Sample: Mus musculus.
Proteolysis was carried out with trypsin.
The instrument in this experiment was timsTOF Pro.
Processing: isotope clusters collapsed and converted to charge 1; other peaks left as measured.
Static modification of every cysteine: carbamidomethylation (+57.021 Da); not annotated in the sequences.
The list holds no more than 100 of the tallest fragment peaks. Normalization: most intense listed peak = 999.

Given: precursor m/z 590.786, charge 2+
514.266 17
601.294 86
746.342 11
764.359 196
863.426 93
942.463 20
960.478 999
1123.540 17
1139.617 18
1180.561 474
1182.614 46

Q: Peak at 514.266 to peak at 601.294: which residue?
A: A difference of 87.028 is observed; it matches serine (S), residue mass 87.032.

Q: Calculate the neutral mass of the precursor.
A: Using (m/z − 1.00728) × 2, the mass is 1179.557 Da.

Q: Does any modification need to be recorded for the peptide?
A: Nope.

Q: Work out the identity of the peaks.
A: [(514.27, "y4"), (601.29, "y5"), (764.36, "y6"), (863.43, "y7"), (960.48, "y8"), (1123.54, "y9"), (746.34, "y6-H2O"), (942.46, "y8-H2O"), (1180.56, "p")]

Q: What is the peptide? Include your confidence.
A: GYPVYSHTEK (confidence 0.99)